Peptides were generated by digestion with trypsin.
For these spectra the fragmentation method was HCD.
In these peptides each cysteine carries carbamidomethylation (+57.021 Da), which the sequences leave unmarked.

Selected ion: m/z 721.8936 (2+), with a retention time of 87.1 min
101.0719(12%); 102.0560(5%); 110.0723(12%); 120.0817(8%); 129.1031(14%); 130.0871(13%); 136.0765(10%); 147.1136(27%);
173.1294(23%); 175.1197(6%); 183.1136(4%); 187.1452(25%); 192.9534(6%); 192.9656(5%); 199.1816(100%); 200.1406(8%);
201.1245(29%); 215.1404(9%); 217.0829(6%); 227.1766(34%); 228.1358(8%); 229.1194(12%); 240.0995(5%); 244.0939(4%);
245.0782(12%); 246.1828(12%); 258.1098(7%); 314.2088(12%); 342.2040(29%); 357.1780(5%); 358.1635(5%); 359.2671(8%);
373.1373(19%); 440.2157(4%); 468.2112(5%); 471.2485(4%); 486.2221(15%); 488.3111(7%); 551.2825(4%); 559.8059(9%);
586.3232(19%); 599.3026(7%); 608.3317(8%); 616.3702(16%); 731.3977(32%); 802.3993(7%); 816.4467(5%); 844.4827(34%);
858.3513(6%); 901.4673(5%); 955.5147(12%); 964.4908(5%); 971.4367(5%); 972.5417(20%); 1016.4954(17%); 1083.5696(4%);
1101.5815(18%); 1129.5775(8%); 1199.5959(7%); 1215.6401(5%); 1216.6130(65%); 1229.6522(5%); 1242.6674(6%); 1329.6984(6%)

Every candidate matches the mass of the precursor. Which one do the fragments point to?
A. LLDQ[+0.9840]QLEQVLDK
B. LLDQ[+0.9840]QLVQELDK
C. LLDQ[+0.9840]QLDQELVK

(C)
Totals of matched b and y ions: 12 for A, 12 for B and 15 for C.

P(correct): 99%
Peak labels: 101.07: imm(Q), 102.06: imm(E), 129.10: y1-H2O, 130.09: y1-NH3, 147.11: y1, 199.18: a2, 201.12: internal LD-CO, 217.08: internal DQ[+0.9840]-CO, 227.18: b2, 229.12: internal LD, 244.09: internal DQ, 245.08: internal DQ[+0.9840], 246.18: y2, 258.11: internal Q[+0.9840]Q, 314.21: a3, 342.20: b3, 357.18: internal QLD, 358.16: internal LDQ[+0.9840], 359.27: y3, 373.14: internal DQ[+0.9840]Q, 471.25: b4, 486.22: internal LDQ[+0.9840]Q, 488.31: y4, 599.30: b5, 616.37: y5, 731.40: y6, 844.48: y7, 955.51: y8-NH3, 972.54: y8, 1083.57: y9-H2O, 1101.58: y9, 1199.60: y10-NH3, 1216.61: y10, 1329.70: y11